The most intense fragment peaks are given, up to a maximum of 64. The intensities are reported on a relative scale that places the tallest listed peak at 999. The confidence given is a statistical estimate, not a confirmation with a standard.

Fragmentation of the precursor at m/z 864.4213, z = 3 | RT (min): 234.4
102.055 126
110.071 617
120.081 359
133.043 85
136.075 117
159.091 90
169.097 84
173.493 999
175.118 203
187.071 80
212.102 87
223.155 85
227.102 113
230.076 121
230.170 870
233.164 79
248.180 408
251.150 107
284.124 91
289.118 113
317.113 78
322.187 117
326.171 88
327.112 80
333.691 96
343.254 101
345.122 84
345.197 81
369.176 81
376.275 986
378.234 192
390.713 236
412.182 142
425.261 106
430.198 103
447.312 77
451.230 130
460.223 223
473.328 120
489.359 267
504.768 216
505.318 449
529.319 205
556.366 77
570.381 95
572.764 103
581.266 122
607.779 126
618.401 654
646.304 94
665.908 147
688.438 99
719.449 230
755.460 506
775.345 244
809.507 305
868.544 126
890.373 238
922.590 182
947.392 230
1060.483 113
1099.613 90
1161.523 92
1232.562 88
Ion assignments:
376.275	y_1
230.170	cleaved tag
618.401	y_3
110.071	imm. H
755.460	y_4
505.318	y_2
775.345	b_4
890.373	b_5
947.392	b_6
460.223	b_2
378.234	y_4++
102.055	imm. E
868.544	y_5
322.187	int ALH
1060.483	b_7
646.304	b_3
1161.523	b_8
1099.613	y_7
159.091	imm. W
1232.562	b_9
133.043	imm. C(cam)
345.197	b_1
Top hit: [+229.1629]-DDWEN[+0.9840]GLTAMEC[+57.0215]ALHLEK[+229.1629], 0.99
Mods: a TMT 6/10/11-plex tag on the N-terminus, deamidation on N5, carbamidomethylation on C12 and a TMT 6/10/11-plex tag on K18
Elemental formula: C106[13C]8H177N25[15N]2O37S2
Error: -1.1 ppm
Intensity explained: 48%
Cleavages seen: 15 of 17
Observed mass: 2590.242 Da
Residues the ladder does not order: M10-E11, C12-A13

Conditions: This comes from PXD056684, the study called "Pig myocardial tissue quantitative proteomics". Species of origin: Sus scrofa domesticus. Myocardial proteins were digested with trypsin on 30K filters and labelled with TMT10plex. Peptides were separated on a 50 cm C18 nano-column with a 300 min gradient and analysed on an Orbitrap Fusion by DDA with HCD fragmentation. The protease used was trypsin. Instrument used: Orbitrap Fusion. Fragmentation used: HCD.